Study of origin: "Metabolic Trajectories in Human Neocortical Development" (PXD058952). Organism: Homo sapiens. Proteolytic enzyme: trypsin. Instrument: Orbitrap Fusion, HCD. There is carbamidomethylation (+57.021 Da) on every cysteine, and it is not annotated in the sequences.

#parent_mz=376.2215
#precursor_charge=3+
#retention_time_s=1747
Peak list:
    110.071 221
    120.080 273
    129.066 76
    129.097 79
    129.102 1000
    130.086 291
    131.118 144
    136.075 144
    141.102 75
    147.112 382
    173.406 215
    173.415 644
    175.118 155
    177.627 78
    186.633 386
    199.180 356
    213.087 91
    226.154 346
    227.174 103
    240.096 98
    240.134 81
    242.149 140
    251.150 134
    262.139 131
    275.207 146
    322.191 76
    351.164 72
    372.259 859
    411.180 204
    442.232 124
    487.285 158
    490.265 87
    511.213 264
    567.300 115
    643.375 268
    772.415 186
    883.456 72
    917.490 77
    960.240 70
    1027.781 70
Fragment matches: 147.112 -> y1, 275.207 -> y2, 372.259 -> y3, 186.633 -> y3 2+, 487.285 -> y4, 643.375 -> y6, 322.191 -> y6 2+, 772.415 -> y7, 227.174 -> b2, 129.102 -> y1-H2O, 130.086 -> y1-NH3, 883.456 -> y8-NH3, 442.232 -> y8-NH3 2+, 199.180 -> a2, 213.087 -> int DP, 226.154 -> int PK, 242.149 -> int LQ
Assignment: ILQEGVDPKK
ID confidence: 99%
Runners-up: none found
Modified residues: none
Mass error: +2.9 ppm
Bonds covered: 7 of 9
Protein: Trifunctional enzyme subunit alpha, mitochondrial (HADHA, P40939)
Organism: Homo sapiens
Precursor neutral mass: 1125.643 Da